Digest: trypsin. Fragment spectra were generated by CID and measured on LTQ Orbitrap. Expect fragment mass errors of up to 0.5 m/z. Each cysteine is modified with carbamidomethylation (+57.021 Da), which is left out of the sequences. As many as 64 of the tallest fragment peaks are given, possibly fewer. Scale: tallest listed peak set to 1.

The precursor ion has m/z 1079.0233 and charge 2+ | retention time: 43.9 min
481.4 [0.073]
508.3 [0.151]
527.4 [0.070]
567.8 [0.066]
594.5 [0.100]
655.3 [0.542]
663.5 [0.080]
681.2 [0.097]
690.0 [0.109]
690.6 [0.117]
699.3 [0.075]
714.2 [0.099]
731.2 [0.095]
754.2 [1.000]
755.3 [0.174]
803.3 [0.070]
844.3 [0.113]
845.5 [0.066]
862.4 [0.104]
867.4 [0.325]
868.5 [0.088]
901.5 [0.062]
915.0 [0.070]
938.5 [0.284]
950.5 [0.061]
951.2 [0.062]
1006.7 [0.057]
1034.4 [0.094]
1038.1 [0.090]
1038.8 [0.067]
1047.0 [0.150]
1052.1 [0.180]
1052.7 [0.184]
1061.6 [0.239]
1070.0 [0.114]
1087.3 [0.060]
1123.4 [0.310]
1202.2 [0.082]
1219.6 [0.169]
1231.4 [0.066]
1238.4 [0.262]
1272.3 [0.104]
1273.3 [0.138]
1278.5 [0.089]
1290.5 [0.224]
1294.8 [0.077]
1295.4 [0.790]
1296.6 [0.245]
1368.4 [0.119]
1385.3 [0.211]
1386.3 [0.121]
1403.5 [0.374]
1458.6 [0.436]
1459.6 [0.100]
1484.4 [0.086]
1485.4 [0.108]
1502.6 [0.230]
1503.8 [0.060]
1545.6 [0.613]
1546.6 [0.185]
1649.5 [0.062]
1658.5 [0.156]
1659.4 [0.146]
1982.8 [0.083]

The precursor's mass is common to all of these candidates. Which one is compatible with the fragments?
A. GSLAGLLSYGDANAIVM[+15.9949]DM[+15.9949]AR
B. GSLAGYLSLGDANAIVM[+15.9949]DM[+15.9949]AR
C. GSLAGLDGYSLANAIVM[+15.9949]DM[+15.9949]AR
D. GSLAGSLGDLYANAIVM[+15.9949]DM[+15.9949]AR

It is A, GSLAGLLSYGDANAIVM[+15.9949]DM[+15.9949]AR. Per candidate, the matched b and y ions number 24 for A, 20 for B, 18 for C and 17 for D.

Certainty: 99%
Fragment assignments: 508.3 -> y4 | 655.3 -> y5 | 681.2 -> b8-H2O | 699.3 -> b8 | 754.2 -> y6 | 755.3 -> y6 isotope | 844.3 -> b9-H2O | 862.4 -> b9 | 867.4 -> y7 | 868.5 -> y7 isotope | 901.5 -> b10-H2O | 915.0 -> y17++ | 938.5 -> y8 | 950.5 -> y18++ | 1034.4 -> b11 | 1070.0 -> precursor-H2O++ | 1087.3 -> b12-H2O | 1123.4 -> y10 | 1219.6 -> b13 | 1238.4 -> y11 | 1278.5 -> y12-NH3 | 1290.5 -> b14 | 1295.4 -> y12 | 1296.6 -> y12 isotope | 1403.5 -> b15 | 1458.6 -> y13 | 1459.6 -> y13 isotope | 1502.6 -> b16 | 1545.6 -> y14 | 1546.6 -> y14 isotope | 1649.5 -> b17 | 1658.5 -> y15 | 1659.4 -> y15 isotope | 1982.8 -> b20